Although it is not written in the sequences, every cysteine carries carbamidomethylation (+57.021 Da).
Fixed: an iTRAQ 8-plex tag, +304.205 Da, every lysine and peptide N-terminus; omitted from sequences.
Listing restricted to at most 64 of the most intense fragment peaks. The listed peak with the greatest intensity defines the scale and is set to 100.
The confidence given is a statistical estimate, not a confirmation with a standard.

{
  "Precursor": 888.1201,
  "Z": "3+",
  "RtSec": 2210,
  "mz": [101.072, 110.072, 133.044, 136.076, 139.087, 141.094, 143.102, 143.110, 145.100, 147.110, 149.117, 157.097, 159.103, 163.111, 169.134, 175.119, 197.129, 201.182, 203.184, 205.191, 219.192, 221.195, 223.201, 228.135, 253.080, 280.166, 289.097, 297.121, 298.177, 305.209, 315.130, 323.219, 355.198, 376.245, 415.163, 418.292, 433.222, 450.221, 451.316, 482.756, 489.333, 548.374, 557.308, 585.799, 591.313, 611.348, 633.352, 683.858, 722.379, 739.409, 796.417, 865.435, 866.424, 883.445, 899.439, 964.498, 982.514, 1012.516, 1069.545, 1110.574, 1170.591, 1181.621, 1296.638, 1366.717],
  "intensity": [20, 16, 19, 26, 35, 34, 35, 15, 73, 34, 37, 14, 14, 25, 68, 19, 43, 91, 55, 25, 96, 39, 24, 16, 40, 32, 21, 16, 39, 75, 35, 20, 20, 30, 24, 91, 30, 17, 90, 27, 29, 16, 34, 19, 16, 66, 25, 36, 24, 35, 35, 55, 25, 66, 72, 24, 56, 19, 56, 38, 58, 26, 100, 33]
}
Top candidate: PSGSYSVQADPVTGLCQCK - 0.99
Molecular formula: C99[13C]14H184N30[15N]2O37S2; Calculated mass: 2661.3352 Da; Matched intensity: 47%; Bond coverage: 14 of 18; Organism: Penaeus vannamei; Termini: one end was not made by the enzyme
Fragment matches:
* 451.316 = y1
* 611.348 = y2
* 739.409 = y3
* 899.439 = y4
* 450.221 = y4²⁺
* 1012.516 = y5
* 1069.545 = y6
* 1170.591 = y7
* 585.799 = y7²⁺
* 1366.717 = y9
* 683.858 = y9²⁺
* 633.352 = b4
* 796.417 = b5
* 883.445 = b6
* 982.514 = b7
* 1110.574 = b8
* 1181.621 = b9
* 1296.638 = b10
* 722.379 = y3-NH3
* 865.435 = b6-H2O
* 964.498 = b7-H2O
* 280.166 = int PVT-H2O
* 298.177 = int PVT
* 315.130 = int QAD
* 355.198 = int PVTG
* 101.072 = imm. Q
* 133.044 = imm. C(cam)
* 136.076 = imm. Y

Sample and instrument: The sample comes from Penaeus vannamei. The sample: material: hepatopancreas; treatment: white spot syndrome virus infection; time: 12 h post infection. Digestion was done with trypsin. MS instrument: Q Exactive HF.